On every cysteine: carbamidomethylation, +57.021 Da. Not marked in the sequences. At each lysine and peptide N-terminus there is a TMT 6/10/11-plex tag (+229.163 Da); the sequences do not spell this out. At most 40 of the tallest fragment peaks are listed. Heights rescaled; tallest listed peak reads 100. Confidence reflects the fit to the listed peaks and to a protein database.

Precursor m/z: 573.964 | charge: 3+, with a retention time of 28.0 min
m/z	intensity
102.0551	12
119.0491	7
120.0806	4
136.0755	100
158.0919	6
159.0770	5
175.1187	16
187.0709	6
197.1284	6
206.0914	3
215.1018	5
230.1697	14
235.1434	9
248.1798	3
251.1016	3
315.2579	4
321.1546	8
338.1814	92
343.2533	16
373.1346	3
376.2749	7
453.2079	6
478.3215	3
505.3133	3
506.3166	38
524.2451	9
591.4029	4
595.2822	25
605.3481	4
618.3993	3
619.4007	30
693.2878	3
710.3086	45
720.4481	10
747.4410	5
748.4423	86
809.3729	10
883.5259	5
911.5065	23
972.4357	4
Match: LYLEYVDAADYR [99%]
Formula: C77[13C]4H119N16[15N]O24
Calculated monoisotopic mass: 1718.8718 Da
From protein: Tetratricopeptide repeat protein (D0Y83_11110, A0A5P6NCJ8)
Position in protein: 276-287
Protein's organism: Qipengyuania flava
Order not fixed by the main ion series: none
Peak annotations:
102.0551	12	imm E
119.0491	7	unknown
120.0806	4	unknown
136.0755	100	imm Y
158.0919	6	y1-NH3
159.0770	5	internal DA-CO
175.1187	16	y1
187.0709	6	internal DA
197.1284	6	unknown
206.0914	3	unknown
215.1018	5	internal VD
230.1697	14	whole tag
235.1434	9	unknown
248.1798	3	unknown
251.1016	3	unknown
315.2579	4	a1
321.1546	8	y2-NH3
338.1814	92	y2
343.2533	16	b1
373.1346	3	internal DAAD
376.2749	7	unknown
453.2079	6	y3
478.3215	3	a2
505.3133	3	unknown
506.3166	38	b2
524.2451	9	y4
591.4029	4	a3
595.2822	25	y5
605.3481	4	unknown
618.3993	3	unknown
619.4007	30	b3
693.2878	3	y6-NH3
710.3086	45	y6
720.4481	10	a4
747.4410	5	unknown
748.4423	86	b4
809.3729	10	y7
883.5259	5	unknown
911.5065	23	b5
972.4357	4	y8

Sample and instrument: Biological source: Qipengyuania flava. The sample: strain: 21-3; genome: CP032228; material: cells; genotype: wild type; medium: 2216E marine broth in artificial seawater. For digestion, trypsin was used. The instrument in this experiment was Q Exactive Plus; ions were fragmented by HCD.